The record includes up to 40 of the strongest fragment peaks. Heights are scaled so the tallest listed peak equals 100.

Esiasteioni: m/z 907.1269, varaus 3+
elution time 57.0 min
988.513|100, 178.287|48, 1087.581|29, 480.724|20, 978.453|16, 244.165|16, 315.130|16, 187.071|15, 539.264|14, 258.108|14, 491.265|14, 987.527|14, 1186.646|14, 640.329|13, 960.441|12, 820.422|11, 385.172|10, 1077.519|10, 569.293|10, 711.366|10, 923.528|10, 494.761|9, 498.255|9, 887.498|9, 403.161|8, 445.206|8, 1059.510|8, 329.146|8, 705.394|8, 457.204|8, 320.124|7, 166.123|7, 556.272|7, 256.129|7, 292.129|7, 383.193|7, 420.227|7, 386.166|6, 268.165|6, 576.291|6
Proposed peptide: QYQEGSLTAVAAGEQVVPASELAAAMK
Reliability: 0.90
Also possible: none in contention
Modified residues: none
Formula: C117H191N31O41S
Cleavages seen: 9 of 26
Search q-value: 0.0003
From protein: Transposase InsC for insertion element IS2A (insC1, P0CF40)
Residues: 52-78
Protein's organism: Escherichia coli
Observed mass: 2718.359 Da
Order not shown by the fragments: Q1-Y2, Q3-A9, A11-Q15, P18-A19, S20-L22, A24-K27
Ions assigned:
988.513|100 (y10), 178.287|48 (unassigned), 1087.581|29 (y11), 480.724|20 (unassigned), 978.453|16 (b9), 244.165|16 (unassigned), 315.130|16 (internal QEG), 187.071|15 (internal EG), 539.264|14 (unassigned), 258.108|14 (internal QE), 491.265|14 (y5), 987.527|14 (unassigned), 1186.646|14 (y12), 640.329|13 (unassigned), 960.441|12 (b9-H2O), 820.422|11 (y8), 385.172|10 (internal PASE), 1077.519|10 (b10), 569.293|10 (internal PASELA), 711.366|10 (unassigned), 923.528|10 (unassigned), 494.761|9 (y10++), 498.255|9 (internal PASEL), 887.498|9 (unassigned), 403.161|8 (b3-NH3), 445.206|8 (unassigned), 1059.510|8 (b10-H2O), 329.146|8 (internal AAGE), 705.394|8 (unassigned), 457.204|8 (unassigned), 320.124|7 (unassigned), 166.123|7 (unassigned), 556.272|7 (unassigned), 256.129|7 (internal PAS), 292.129|7 (b2), 383.193|7 (unassigned), 420.227|7 (y4), 386.166|6 (internal AGEQ), 268.165|6 (internal VPA), 576.291|6 (unassigned)

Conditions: In terms of species, the sample is from Escherichia coli. The sample: run type: fraction series; strain: K12; material: affinity pull-down eluate from cell lysate; genotype: SPA-tagged yacL; treatment: anti-FLAG pull-down, bait YacL; extract: sulfo-SDA crosslinked tryptic peptides, peptide size exclusion fraction; fraction: SEC fraction 07. Proteolytic enzyme: trypsin. Data acquired on Orbitrap Fusion Lumos.